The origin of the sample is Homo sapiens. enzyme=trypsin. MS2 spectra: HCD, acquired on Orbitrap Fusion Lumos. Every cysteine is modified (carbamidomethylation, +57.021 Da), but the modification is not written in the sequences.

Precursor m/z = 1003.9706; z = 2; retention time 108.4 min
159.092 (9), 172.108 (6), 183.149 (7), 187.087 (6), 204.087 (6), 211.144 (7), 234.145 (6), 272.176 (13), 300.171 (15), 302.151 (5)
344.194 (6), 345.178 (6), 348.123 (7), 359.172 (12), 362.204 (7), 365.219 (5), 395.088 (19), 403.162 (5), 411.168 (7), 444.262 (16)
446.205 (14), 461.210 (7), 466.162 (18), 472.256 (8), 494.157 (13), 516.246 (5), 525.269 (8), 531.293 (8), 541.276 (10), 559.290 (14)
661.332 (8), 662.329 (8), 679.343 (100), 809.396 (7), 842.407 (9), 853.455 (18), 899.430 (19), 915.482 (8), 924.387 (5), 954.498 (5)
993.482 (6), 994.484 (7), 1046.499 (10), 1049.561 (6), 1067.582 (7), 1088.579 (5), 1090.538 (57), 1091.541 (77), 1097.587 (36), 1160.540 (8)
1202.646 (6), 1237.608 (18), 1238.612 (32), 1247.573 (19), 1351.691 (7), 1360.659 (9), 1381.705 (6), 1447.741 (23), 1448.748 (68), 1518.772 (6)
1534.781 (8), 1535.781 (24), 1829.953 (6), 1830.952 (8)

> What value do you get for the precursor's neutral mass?
Using (m/z − 1.00728) × 2, the mass is 2005.927 Da.

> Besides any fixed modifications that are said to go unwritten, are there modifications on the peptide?
None.

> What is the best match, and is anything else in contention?
LWTDMLSNFGYPGYQSK (high)

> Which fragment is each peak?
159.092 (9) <W immonium>, 172.108 (6) <unassigned>, 183.149 (7) <unassigned>, 187.087 (6) <unassigned>, 204.087 (6) <unassigned>, 211.144 (7) <unassigned>, 234.145 (6) <y2>, 272.176 (13) <a2>, 300.171 (15) <b2>, 302.151 (5) <unassigned>
344.194 (6) <y3-H2O>, 345.178 (6) <y3-NH3>, 348.123 (7) <internal TDM>, 359.172 (12) <unassigned>, 362.204 (7) <y3>, 365.219 (5) <unassigned>, 395.088 (19) <unassigned>, 403.162 (5) <internal WTD>, 411.168 (7) <unassigned>, 444.262 (16) <unassigned>
446.205 (14) <internal MLSN>, 461.210 (7) <internal TDML>, 466.162 (18) <unassigned>, 472.256 (8) <unassigned>, 494.157 (13) <unassigned>, 516.246 (5) <b4>, 525.269 (8) <y4>, 531.293 (8) <unassigned>, 541.276 (10) <unassigned>, 559.290 (14) <unassigned>
661.332 (8) <y6-H2O>, 662.329 (8) <unassigned>, 679.343 (100) <y6>, 809.396 (7) <unassigned>, 842.407 (9) <y7>, 853.455 (18) <unassigned>, 899.430 (19) <y8>, 915.482 (8) <unassigned>, 924.387 (5) <unassigned>, 954.498 (5) <unassigned>
993.482 (6) <unassigned>, 994.484 (7) <unassigned>, 1046.499 (10) <y9>, 1049.561 (6) <unassigned>, 1067.582 (7) <unassigned>, 1088.579 (5) <unassigned>, 1090.538 (57) <unassigned>, 1091.541 (77) <unassigned>, 1097.587 (36) <unassigned>, 1160.540 (8) <y10>
1202.646 (6) <unassigned>, 1237.608 (18) <unassigned>, 1238.612 (32) <unassigned>, 1247.573 (19) <y11>, 1351.691 (7) <unassigned>, 1360.659 (9) <y12>, 1381.705 (6) <unassigned>, 1447.741 (23) <unassigned>, 1448.748 (68) <unassigned>, 1518.772 (6) <unassigned>
1534.781 (8) <unassigned>, 1535.781 (24) <unassigned>, 1829.953 (6) <unassigned>, 1830.952 (8) <unassigned>

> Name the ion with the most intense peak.
m/z 679.343 is due to y6, that is, the last 6 residues (PGYQSK), charge 1+.